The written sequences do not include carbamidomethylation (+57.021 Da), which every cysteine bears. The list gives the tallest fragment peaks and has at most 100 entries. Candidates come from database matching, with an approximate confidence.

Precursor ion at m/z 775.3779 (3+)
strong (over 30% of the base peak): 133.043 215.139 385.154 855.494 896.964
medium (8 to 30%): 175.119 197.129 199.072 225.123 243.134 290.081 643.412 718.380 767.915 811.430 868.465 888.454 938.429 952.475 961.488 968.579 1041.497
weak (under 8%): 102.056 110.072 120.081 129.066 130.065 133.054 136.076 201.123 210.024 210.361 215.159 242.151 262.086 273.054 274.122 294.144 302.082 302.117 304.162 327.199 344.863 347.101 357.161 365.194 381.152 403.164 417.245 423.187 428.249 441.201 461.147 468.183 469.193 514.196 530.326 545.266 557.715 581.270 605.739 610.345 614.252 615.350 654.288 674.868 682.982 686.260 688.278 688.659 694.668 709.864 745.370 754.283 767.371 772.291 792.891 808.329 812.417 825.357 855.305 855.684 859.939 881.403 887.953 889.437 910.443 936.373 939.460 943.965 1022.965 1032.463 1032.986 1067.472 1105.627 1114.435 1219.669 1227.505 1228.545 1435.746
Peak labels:
a1	102.06
H immonium	110.07
C(cam) immonium	133.04
y1	175.12
a2	215.14
b2-18	225.12
b2	243.13
int CE-28	262.09
int LC	274.12
int CE	290.08
y2	304.16
int CEG	347.10
int NHI	365.19
int ENH	381.15
b3-18	385.15
b3	403.16
y3	417.25
y7^2	428.25
int CEGN	461.15
int SENH	468.18
b4-18	514.20
y4	530.33
y10^2	610.35
y5	643.41
y11^2	674.87
y18^3	694.67
y12-17^2	709.86
y12^2	718.38
y13^2	767.92
b7-18	772.29
y14^2	811.43
y7	855.49
y15-17^2	859.94
y15^2	868.47
y16-18^2	887.95
y16-17^2	888.45
y16^2	896.96
y17-18^2	952.48
y17^2	961.49
y8	968.58
y18-17^2	1032.99
y18^2	1041.50
y9	1105.63
y10	1219.67
y12	1435.75
Ranked matches:
1. ELCEGNSVSENHIPDILLER	firm, 99%
Elemental formula: C97H158N28O36S; Share of listed intensity explained: 78%; Observed mass: 2323.112 Da

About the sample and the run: The sample originates from Arabidopsis thaliana. Enzyme: trypsin. Recorded with HCD fragmentation (instrument: Q Exactive HF).